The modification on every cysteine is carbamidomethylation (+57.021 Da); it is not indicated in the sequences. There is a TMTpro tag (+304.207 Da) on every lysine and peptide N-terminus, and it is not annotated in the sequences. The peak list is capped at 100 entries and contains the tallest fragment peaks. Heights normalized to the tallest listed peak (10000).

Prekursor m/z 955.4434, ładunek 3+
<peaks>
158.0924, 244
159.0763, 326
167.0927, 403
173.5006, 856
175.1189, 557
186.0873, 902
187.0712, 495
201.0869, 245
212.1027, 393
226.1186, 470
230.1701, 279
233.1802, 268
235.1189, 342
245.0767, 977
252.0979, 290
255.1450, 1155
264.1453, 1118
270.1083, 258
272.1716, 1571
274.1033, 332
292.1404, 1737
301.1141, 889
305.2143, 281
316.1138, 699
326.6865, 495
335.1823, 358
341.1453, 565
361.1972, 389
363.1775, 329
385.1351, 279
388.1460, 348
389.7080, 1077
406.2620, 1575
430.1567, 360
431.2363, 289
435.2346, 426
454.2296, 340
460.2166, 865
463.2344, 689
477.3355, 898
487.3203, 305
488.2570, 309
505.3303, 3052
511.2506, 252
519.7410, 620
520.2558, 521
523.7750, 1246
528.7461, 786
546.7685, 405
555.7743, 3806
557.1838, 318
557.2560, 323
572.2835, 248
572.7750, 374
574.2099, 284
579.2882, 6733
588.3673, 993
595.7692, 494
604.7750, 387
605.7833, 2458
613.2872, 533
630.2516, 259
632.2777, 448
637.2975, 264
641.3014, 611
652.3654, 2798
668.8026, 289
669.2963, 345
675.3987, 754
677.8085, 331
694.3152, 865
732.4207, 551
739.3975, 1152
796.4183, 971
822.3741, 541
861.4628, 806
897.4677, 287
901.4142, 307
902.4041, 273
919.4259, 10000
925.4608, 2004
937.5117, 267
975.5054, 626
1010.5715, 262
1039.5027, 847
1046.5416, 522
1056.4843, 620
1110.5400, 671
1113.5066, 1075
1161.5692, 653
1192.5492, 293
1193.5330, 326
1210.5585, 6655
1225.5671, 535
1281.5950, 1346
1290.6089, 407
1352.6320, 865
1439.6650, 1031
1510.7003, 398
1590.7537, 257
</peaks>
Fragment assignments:
919.4259 → y8
579.2882 → y5
1210.5585 → y11
505.3303 → b2
652.3654 → b3
605.7833 → y11^2
925.4608 → b6
292.1404 → internal PGH
406.2620 → b1
272.1716 → y2
1281.5950 → y12
255.1450 → y2-NH3
739.3975 → b4
1113.5066 → y10
1439.6650 → y14
588.3673 → b3-CH4SO
245.0767 → internal DE
796.4183 → b5
186.0873 → internal NA
477.3355 → a2
301.1141 → internal GEN
694.3152 → y6
460.2166 → y8^2
1352.6320 → y13
1039.5027 → b7
861.4628 → b6-CH4SO
528.7461 → y9^2
675.3987 → b4-CH4SO
316.1138 → internal ADE
1110.5400 → b8
1161.5692 → b9-CH4SO
975.5054 → b7-CH4SO
519.7410 → y9-H2O^2
1056.4843 → y9
641.3014 → y12^2
341.1453 → internal PQD
175.1189 → y1
732.4207 → b5-CH4SO
822.3741 → y7
1225.5671 → b9
1046.5416 → b8-CH4SO
187.0712 → internal GE
226.1186 → internal PQ
632.2777 → internal PGHPQD
435.2346 → y3
1290.6089 → b10-CH4SO
1510.7003 → y15
430.1567 → internal ENAD
388.1460 → internal SGEN
235.1189 → internal HP
274.1033 → internal SGE
363.1775 → internal HPQ
1193.5330 → y11-NH3
159.0763 → internal AS
557.2560 → y10^2
901.4142 → y8-H2O
487.3203 → b2-H2O
1192.5492 → y11-H2O
897.4677 → a6
305.2143 → intact tag
902.4041 → y8-NH3
1590.7537 → b14-CH4SO
201.0869 → internal EA
158.0924 → y1-NH3
First choice: TVM[Oxidation]SGENADEASAAPGHPQDGSYPR, secure
Modified residues: oxidation on M3 | Precursor error: +2.8 ppm | Explained intensity: 79% | Bonds covered: 23 of 24 | Measured neutral mass: 2863.308 Da | Order not fixed by the main ion series: G21-S22

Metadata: The sample was prepared from Rattus norvegicus. The sample: material: whole brain. Digestion was done with trypsin. These are HCD spectra acquired on Orbitrap Fusion.